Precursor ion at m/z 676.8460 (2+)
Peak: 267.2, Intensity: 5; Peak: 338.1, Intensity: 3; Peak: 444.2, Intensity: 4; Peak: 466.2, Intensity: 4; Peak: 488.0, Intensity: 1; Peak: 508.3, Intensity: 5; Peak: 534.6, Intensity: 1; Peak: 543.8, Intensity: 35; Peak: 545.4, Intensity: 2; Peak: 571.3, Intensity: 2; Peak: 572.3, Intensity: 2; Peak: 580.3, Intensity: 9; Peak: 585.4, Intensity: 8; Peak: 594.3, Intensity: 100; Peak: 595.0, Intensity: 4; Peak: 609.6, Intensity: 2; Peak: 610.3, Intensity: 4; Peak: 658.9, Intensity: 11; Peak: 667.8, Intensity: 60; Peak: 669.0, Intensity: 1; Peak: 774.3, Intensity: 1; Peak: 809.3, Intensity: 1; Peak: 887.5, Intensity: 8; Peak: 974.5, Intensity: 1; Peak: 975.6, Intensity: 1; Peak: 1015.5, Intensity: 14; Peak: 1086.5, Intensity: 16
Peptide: [+229.1629]-SQVDDLQATF
Posterior probability: 99%
Also possible: n/a
Monoisotopic mass: 1351.6823 Da
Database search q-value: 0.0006
Precursor neutral mass: 1351.677 Da
Termini: one end was not made by the enzyme
Peak assignments:
267.2: y2
338.1: y3
466.2: y4
774.3: b5
887.5: b6
1015.5: b7
1086.5: b8
667.8: p-H2O(2+)

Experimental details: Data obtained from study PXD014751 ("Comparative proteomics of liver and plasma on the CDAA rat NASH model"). Source species: Rattus norvegicus. Sample conditions: strain: Han Wistar (RjHan:WI); time: 12 weeks on diet; diet: CDAA and CSAA animals mixed in one TMT plex. The proteins underwent trypsin digestion. The mass spectrometer used was Orbitrap Fusion Lumos, with CID as the fragmentation method. Fragment tolerance: 0.5 m/z.